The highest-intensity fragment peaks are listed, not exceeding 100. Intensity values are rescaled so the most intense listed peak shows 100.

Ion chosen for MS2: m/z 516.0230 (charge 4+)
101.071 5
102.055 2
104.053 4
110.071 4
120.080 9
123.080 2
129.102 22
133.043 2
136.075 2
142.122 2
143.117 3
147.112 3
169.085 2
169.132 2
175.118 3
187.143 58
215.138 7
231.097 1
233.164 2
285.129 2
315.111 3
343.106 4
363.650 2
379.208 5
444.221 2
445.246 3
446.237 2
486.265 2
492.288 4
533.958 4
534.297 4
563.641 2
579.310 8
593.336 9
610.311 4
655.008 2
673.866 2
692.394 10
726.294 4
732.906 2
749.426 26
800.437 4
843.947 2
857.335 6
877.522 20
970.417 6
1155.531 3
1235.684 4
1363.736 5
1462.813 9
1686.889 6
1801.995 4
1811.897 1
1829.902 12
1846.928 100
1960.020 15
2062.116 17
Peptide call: TIC(+57.02)SHVQNMIKGVTLGFR
ID confidence: high, 99%
Modified residues: carbamidomethylation on C3; Formula: C89H149N27O25S2; Precursor mass error: -1.5 ppm; Bonds covered: 14 of 17; Measured neutral mass: 2060.063 Da; Order not fixed by the main ion series: N8-I10, G16-F17
Annotation: 101.071 imm. Q, 104.053 imm. M, 110.071 imm. H, 120.080 imm. F, 133.043 imm. C(cam), 175.118 y1, 187.143 a2, 215.138 b2, 379.208 y3, 492.288 y4, 533.958 y14^3, 534.297 y14^3 iso1, 593.336 y5, 673.866 y12-NH3^2, 692.394 y6, 749.426 y7, 800.437 y14^2, 843.947 y15^2, 877.522 y8, 1235.684 y11, 1363.736 y12, 1462.813 y13, 1686.889 y15, 1829.902 y16-NH3, 1846.928 y16, 1960.020 y17

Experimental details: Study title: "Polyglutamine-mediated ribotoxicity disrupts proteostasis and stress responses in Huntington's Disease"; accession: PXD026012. The study covers Homo sapiens and Mus musculus. The sample: method: HCD, Orbitrap MS/MS peak list (MaxQuant). Enzyme: trypsin. The peak lists were processed by MaxQuant, which moves fragments of known charge to their 1+ m/z.